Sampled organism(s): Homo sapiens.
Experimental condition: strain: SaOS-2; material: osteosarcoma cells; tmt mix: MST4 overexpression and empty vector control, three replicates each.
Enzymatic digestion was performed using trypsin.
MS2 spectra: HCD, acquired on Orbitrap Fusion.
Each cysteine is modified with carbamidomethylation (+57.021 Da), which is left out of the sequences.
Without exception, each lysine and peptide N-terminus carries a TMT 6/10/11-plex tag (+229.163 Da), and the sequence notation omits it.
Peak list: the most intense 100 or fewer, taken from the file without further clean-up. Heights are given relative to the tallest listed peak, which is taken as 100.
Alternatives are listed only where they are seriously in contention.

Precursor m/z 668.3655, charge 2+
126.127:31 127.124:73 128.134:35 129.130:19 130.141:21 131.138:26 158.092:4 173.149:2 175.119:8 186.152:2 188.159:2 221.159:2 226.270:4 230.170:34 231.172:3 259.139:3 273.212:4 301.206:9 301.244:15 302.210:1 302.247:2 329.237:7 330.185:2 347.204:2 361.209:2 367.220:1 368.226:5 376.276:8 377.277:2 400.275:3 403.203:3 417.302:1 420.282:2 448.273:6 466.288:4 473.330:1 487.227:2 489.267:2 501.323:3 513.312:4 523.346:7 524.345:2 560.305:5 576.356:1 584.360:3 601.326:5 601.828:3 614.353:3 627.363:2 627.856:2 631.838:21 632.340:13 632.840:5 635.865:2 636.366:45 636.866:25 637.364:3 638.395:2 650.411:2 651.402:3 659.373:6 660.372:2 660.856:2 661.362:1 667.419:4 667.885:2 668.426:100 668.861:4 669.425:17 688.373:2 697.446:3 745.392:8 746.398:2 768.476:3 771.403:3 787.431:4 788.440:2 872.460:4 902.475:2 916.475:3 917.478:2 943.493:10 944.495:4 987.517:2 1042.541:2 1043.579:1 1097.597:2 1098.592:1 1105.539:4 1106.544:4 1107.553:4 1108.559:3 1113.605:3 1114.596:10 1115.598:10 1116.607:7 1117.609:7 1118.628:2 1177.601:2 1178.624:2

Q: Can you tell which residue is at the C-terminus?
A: It is arginine (R).

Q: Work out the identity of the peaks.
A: 126.13 reporter, 127.12 reporter, 128.13 reporter, 129.13 reporter, 130.14 reporter, 131.14 reporter, 158.09 y1-NH3, 175.12 y1, 230.17 intact tag, 231.17 intact tag isotope, 301.24 a1, 302.25 a1 isotope, 329.24 b1, 400.28 b2, 403.20 y4, 473.33 a3, 487.23 y5-NH3, 501.32 b3, 584.36 b4-CH4SO, 636.37 parent-CH4SO++, 636.87 parent-CH4SO++ isotope, 637.36 parent-CH4SO++ 2nd isotope, 688.37 y7, 697.45 b5-CH4SO, 768.48 b6-CH4SO, 872.46 y9-CH4SO, 943.49 y10-CH4SO, 944.50 y10-CH4SO isotope

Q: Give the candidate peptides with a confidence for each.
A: VATM(+15.99)LATGGNR, very high, 99%